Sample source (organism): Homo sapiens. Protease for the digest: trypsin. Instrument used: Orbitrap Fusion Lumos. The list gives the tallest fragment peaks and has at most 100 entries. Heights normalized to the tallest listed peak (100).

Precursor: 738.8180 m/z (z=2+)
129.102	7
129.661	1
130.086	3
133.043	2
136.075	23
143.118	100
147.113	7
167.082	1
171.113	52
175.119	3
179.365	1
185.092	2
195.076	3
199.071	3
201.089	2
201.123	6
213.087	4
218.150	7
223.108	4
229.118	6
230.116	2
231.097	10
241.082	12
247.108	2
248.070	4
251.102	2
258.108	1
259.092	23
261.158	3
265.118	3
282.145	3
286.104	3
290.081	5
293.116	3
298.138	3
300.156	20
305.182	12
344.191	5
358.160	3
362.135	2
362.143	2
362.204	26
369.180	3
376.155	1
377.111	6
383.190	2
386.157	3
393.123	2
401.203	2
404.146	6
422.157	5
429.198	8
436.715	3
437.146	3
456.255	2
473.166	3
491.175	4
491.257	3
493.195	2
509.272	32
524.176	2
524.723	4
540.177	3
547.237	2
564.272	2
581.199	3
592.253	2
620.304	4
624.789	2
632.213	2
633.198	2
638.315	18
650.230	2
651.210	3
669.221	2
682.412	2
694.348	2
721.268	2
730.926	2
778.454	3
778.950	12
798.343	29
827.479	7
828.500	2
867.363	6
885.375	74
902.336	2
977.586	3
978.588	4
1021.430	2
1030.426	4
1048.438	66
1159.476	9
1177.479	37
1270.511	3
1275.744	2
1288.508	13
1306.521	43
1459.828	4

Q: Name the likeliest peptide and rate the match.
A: AVEEYSC[+57.0215]EFGSAK
Est. probability: 0.99
Alternative assignments: none

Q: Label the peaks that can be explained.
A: 147.113 y1 +K, 218.150 y2 +A, 305.182 y3 +S, 362.204 y4 +G, 509.272 y5 +F, 638.315 y6 +E, 798.343 y7 +C[+57.0215], 885.375 y8 +S, 1048.438 y9 +Y, 524.723 y9 2+, 1177.479 y10 +E, 1306.521 y11 +E, 171.113 b2 +AV, 300.156 b3 +E, 429.198 b4 +E, 129.102 y1-H2O, 130.086 y1-NH3, 201.123 y2-NH3, 344.191 y4-H2O, 491.257 y5-H2O, 620.304 y6-H2O, 867.363 y8-H2O, 1030.426 y9-H2O, 1159.476 y10-H2O, 1288.508 y11-H2O, 282.145 b3-H2O, 143.118 a2, 401.203 a4, 223.108 internal-YS-CO, 229.118 internal-VE, 231.097 internal-EE-CO, 241.082 internal-EE-H2O, 248.070 internal-SC[+57.0215], 251.102 internal-YS, 259.092 internal-EE, 265.118 internal-EY-CO, 290.081 internal-C[+57.0215]E, 293.116 internal-EY, 358.160 internal-VEE, 377.111 internal-SC[+57.0215]E, 404.146 internal-EEY-H2O, 422.157 internal-EEY, 437.146 internal-C[+57.0215]EF, 540.177 internal-EYSC[+57.0215], 133.043 Imm-C(cam), 136.075 Imm-Y

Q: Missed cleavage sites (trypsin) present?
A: No missed cleavages.

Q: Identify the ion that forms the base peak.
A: m/z 143.118: a2, the first 2 residues (AV), charge 1+, minus CO.

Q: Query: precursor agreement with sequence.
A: The error is -1.6 ppm, given a calculated m/z of 738.8192.